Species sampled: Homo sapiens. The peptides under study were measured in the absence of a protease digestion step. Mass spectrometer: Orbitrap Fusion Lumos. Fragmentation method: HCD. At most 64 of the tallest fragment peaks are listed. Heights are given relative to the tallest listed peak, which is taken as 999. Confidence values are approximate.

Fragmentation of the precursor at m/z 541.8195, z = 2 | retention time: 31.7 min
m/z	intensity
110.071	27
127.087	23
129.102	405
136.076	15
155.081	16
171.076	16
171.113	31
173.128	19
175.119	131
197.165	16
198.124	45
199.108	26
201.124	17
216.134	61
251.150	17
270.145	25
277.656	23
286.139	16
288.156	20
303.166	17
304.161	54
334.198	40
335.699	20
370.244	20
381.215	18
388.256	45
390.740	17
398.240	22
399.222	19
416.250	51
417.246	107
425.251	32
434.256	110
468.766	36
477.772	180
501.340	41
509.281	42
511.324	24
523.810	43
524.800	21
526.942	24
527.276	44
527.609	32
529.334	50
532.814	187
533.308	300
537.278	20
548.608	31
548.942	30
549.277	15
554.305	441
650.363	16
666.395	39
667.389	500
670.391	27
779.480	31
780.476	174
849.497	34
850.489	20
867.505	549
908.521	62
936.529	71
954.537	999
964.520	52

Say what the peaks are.
y1 at 175.119, y2 at 304.161, y3 at 417.246, y4 at 554.305, y4^2+ at 277.656, y5 at 667.389, y5^2+ at 334.198, y6 at 780.476, y6^2+ at 390.740, y7 at 867.505, y7^2+ at 434.256, y8 at 954.537, y8^2+ at 477.772, b2 at 216.134, b3 at 303.166, b4 at 416.250, b5 at 529.334, b6 at 666.395, b7 at 779.480, b8 at 908.521, y4-NH3 at 537.278, y5-NH3 at 650.363, y7-H2O at 849.497, y7-H2O^2+ at 425.251, y8-H2O at 936.529, y8-H2O^2+ at 468.766, b2-H2O at 198.124, b2-NH3 at 199.108, b3-NH3 at 286.139, b4-H2O at 398.240, b4-NH3 at 399.222, b5-H2O at 511.324, a4 at 388.256, a5 at 501.340, parent-H2O^2+ at 532.814, parent-NH3^2+ at 533.308, int SI-CO at 173.128, int SI at 201.124, int IH at 251.150, int SSI-H2O at 270.145, int SSI at 288.156, immonium H at 110.071

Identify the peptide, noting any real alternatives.
KSSIIHIER
Chance of being right: 99%

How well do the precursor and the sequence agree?
Compared with the calculated m/z (541.8195), the error amounts to +0.1 ppm.

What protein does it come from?
Solute carrier organic anion transporter family member 1B1 (SLCO1B1, Q9Y6L6), residues 49 to 57.

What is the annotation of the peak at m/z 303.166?
m/z: 303.166 | Ion: b3 | Description: the first 3 residues (KSS), charge 1+

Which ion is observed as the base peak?
The annotation at m/z 954.537 is y8, which stands for the last 8 residues (SSIIHIER), charge 1+.